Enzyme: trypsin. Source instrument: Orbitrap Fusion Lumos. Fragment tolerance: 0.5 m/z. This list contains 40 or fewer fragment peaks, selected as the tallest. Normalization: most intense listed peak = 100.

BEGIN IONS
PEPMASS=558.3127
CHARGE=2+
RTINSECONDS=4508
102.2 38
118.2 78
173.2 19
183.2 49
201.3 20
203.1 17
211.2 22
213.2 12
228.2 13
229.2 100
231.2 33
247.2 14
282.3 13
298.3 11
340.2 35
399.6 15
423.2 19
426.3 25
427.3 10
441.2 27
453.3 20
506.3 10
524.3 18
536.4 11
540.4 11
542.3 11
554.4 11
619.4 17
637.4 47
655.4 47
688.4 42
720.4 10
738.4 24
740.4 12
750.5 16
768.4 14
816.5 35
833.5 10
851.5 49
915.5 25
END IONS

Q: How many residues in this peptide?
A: The peptide has 10 residues.

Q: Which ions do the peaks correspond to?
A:
ion	m/z
y1	118.2
a2	183.2
b2	211.2
y2	247.2
b4	453.3
b5-H2O	536.4
b5	554.4
b6-H2O	637.4
b6	655.4
b7-H2O	750.5
b7	768.4
b8-H2O	851.5

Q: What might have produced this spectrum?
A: LPLETTLTEV [98%]

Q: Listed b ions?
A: b2, b4, b5, b6 and b7.